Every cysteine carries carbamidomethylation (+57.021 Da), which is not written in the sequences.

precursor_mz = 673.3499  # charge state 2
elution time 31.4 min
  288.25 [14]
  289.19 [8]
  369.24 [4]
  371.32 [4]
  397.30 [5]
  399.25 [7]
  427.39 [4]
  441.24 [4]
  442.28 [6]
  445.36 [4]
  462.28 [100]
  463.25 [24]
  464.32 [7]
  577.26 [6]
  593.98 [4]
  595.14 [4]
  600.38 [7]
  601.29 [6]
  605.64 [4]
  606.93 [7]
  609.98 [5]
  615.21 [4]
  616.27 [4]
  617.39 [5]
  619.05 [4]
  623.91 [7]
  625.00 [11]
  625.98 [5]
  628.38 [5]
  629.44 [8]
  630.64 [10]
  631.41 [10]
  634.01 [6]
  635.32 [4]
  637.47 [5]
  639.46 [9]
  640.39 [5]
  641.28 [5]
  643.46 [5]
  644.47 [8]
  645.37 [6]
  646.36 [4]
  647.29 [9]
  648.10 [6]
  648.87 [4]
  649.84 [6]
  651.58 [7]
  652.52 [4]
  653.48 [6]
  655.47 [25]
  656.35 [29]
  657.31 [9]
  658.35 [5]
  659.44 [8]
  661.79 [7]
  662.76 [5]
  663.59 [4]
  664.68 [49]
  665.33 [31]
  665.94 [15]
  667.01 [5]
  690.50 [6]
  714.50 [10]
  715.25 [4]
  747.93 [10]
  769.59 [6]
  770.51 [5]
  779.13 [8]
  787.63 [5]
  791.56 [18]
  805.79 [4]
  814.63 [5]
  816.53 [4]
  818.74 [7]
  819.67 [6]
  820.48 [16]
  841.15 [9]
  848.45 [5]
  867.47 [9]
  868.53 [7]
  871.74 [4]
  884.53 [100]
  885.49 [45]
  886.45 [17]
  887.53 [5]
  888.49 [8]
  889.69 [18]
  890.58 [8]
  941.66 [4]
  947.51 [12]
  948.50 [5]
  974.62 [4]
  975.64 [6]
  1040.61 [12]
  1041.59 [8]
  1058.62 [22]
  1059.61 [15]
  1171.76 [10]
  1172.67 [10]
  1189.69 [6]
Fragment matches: 288.25 (y2-H2O), 371.32 (a3), 399.25 (b3), 462.28 (y4), 463.25 (y4 iso1), 628.38 (a5), 639.46 (b5-NH3), 656.35 (b5), 657.31 (b5 iso1), 664.68 (prec-H2O++), 665.33 (prec-NH3++), 690.50 (y6), 769.59 (b6), 867.47 (b7-NH3), 884.53 (b7), 885.49 (b7 iso1), 941.66 (b8), 947.51 (y8), 948.50 (y8 iso1), 1040.61 (b9), 1041.59 (b9 iso1), 1058.62 (y9-H2O), 1059.61 (y9-H2O iso1), 1189.69 (y10)
Possible identities:
1. RLEQEIDGVMR (99%)
Molecular formula: C55H96N18O19S
Calculated mass: 1344.6820 Da
Backbone bonds with an ion: 7 of 10
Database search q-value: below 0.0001
Protein: Voltage-dependent calcium channel subunit alpha-2/delta-2 (Cacna2d2, Q8CFG6)
Organism: Rattus norvegicus
Measured neutral mass: 1344.685 Da
Residues the ladder does not order: L2-E3, Q4-E5, M10-R11

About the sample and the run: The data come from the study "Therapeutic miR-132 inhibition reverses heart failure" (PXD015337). Derived from Rattus norvegicus. Experimental condition: material: neonatal rat cardiomyocytes, membrane protein fraction. Enzyme used for proteolysis: trypsin. Analysis was carried out on Orbitrap Fusion Lumos. The fragment scans are low resolution (about ±0.5 m/z).